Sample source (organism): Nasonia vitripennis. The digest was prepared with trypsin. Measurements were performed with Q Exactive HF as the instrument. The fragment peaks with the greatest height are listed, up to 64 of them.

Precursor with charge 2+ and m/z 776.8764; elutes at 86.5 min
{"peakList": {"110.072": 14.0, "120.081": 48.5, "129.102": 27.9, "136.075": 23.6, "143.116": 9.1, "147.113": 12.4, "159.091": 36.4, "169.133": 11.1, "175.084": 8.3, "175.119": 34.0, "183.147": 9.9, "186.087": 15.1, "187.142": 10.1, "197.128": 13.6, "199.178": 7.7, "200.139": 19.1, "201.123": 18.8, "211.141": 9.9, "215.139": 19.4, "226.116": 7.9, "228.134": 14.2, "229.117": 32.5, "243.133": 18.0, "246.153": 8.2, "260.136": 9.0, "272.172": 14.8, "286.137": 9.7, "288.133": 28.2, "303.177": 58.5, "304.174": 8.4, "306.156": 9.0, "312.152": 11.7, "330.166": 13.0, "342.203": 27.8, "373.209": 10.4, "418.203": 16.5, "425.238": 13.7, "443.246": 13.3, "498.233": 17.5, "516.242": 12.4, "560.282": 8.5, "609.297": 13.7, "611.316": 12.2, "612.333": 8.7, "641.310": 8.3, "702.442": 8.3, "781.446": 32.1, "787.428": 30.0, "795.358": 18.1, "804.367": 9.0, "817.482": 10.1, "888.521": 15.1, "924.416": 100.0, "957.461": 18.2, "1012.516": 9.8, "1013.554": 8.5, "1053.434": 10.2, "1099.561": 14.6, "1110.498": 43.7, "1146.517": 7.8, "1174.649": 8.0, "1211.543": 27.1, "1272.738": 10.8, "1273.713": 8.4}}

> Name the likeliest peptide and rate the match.
IDITWFPFDDQR
Chance of being right: 0.99

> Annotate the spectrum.
120.081 [immonium F]; 159.091 [immonium W]; 175.119 [y1]; 187.142 [internal-IT-CO]; 197.128 [internal-IT-H2O]; 201.123 [a2]; 215.139 [internal-IT]; 229.117 [b2]; 260.136 [internal-TW-CO]; 288.133 [internal-TW]; 303.177 [y2]; 312.152 [internal-DIT-H2O]; 330.166 [internal-DIT]; 342.203 [b3]; 418.203 [y3]; 425.238 [b4-H2O]; 443.246 [b4]; 516.242 [internal-DITW]; 611.316 [b5-H2O]; 924.416 [y7]; 1110.498 [y8]; 1211.543 [y9]

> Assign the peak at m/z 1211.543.
The ion observed at m/z 1211.543 is y9. It represents the last 9 residues (TWFPFDDQR), charge 1+.

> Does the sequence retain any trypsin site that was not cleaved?
There are none.

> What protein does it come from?
Uncharacterized protein (A0A7M7LJ94), residues 151 to 162; the same sequence is also encoded elsewhere (other genes: 2).